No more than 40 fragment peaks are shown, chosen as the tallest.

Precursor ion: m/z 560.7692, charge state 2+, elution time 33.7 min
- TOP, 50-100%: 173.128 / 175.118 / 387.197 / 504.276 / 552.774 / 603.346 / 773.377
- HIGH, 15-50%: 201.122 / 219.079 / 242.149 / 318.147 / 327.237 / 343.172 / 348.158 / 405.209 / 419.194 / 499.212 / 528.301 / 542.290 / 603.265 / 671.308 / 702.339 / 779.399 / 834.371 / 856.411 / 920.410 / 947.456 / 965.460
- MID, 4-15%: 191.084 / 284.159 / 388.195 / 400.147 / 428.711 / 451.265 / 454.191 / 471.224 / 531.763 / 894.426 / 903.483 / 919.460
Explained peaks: 175.118 y1 +R; 387.197 y3 +PD; 603.265 y5 +TD; 702.339 y6 +V; 773.377 y7 +A; 920.410 y8 +M[Oxidation]; 201.122 b2 +TV; 348.158 b3 +M[Oxidation]; 419.194 b4 +A; 856.411 y8-CH4SO; 284.159 b3-CH4SO; 173.128 a2; 318.147 int(VM[Oxidation]A)
Peptide call: TVM[Oxidation]AVTDPDR (confidence 99%)
Modifications: oxidation on M3; Error: +0.7 ppm; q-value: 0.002; Species: Mycobacterium tuberculosis; Neutral mass: 1119.524 Da; Termini: one end was not made by the enzyme; Order taken from the database: T1-V2, T6-D7, P8-D9

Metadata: The sample originates from Mycobacterium tuberculosis H37Rv. The study uses induction of the ribosome-stalling toxin VapC4 in Mycobacterium tuberculosis to find newly synthesized proteins and help annotate open reading frames. A vapC4 expression plasmid was induced (or not) with anhydrotetracycline in a parental strain and a vapBC4 deletion strain, and nascent proteins were labelled and enriched. enzyme=trypsin. The measurements were made on Orbitrap Eclipse.